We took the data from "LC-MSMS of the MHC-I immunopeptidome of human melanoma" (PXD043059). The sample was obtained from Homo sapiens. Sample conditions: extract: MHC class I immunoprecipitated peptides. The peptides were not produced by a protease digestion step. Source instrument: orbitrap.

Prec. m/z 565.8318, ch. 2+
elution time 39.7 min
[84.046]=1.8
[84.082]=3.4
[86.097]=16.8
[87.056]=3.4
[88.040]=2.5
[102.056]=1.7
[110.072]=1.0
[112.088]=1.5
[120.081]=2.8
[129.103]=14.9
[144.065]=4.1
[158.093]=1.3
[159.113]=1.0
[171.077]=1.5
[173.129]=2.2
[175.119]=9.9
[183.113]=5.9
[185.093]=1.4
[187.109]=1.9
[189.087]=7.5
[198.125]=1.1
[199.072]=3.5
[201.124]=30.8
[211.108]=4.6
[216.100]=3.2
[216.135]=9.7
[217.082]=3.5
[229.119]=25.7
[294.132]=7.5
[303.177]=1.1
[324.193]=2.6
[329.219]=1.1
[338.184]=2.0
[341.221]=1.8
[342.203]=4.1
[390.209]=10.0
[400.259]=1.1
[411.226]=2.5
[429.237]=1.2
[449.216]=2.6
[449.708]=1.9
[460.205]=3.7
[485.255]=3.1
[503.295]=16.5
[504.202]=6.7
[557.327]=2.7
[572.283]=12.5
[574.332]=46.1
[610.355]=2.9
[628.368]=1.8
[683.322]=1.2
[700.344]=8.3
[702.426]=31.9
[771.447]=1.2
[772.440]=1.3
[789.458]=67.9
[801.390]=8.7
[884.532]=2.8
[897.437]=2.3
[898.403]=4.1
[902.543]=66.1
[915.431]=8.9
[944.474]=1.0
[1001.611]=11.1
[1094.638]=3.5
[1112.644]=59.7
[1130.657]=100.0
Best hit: EVLSKALSQR (confident)
Modifications: none
Elemental formula: C48H87N15O16
Theoretical neutral mass: 1129.6455 Da
Precursor mass error: +3.1 ppm
Intensity explained: 71%
Bonds covered: 9 of 9
Protein: Growth arrest and DNA damage-inducible protein GADD45 alpha (GADD45A, P24522)
Location: 25-34
Neutral mass: 1129.649 Da
Order taken from the database: none
Peaks accounted for: immonium E-H2O (84.05), immonium K-NH3 (84.08), immonium L/I (86.10), a1 (102.06), immonium R-NH3 (112.09), y1-NH3 (158.09), y1 (175.12), int(SK-H2O) (198.13), a2 (201.12), b2-H2O (211.11), int(SQ) (216.10), int(SK) (216.14), b2 (229.12), y2 (303.18), b3-H2O (324.19), int(LSK) (329.22), b3 (342.20), y3 (390.21), int(LSKA) (400.26), b4-H2O (411.23), b4 (429.24), y4 (503.30), b5 (557.33), y5 (574.33), b6-H2O (610.36), b6 (628.37), y6 (702.43), y7-H2O (771.45), y7 (789.46), y8-H2O (884.53), y8 (902.54), y9 (1001.61), p (1130.66)
Apparently also in the isolation window: DTNTQSFYR (2+), giving b2 (217.08), y2 (338.18), y3 (485.26), y4 (572.28), y5 (700.34), y6 (801.39), y7 (915.43)